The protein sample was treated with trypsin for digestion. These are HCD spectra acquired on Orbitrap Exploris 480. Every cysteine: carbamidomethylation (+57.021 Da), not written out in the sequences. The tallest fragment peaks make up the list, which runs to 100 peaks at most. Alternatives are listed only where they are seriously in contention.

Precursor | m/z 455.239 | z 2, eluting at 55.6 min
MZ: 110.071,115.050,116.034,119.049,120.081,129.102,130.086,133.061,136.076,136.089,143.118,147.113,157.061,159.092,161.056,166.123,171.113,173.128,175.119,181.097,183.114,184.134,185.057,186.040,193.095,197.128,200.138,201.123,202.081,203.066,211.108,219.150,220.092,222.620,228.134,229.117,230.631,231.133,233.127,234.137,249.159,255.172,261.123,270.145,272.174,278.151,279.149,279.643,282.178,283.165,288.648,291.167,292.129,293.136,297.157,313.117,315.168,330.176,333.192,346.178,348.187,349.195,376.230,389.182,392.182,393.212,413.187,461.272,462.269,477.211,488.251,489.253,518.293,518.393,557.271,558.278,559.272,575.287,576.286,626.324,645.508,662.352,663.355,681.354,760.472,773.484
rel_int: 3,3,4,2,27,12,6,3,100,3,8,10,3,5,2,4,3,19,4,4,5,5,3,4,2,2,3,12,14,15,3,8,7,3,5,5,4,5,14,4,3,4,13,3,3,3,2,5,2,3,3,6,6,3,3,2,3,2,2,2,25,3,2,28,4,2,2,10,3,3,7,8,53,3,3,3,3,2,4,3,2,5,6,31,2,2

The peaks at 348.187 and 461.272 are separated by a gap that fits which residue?
The observed gap, 113.085, agrees with the residue mass of leucine or isoleucine (L/I), 113.084.

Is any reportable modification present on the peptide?
Yes: formylation on the N-terminus.

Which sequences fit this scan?
(fo)-SLYGLGGSK
Estimated confidence: 0.85

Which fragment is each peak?
115.050 = internal GG, 116.034 = b1, 129.102 = y1-H2O, 130.086 = y1-NH3, 136.076 = Y immonium, 143.118 = internal GL-CO, 147.113 = y1, 171.113 = internal GL, 201.123 = a2, 202.081 = internal GGS, 211.108 = b2-H2O, 228.134 = internal GLG, 229.117 = b2, 291.167 = y3, 315.168 = internal LGGS, 330.176 = y4-H2O, 348.187 = y4, 392.182 = b3, 461.272 = y5, 518.293 = y6, 681.354 = y7

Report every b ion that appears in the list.
b1, b2 and b3.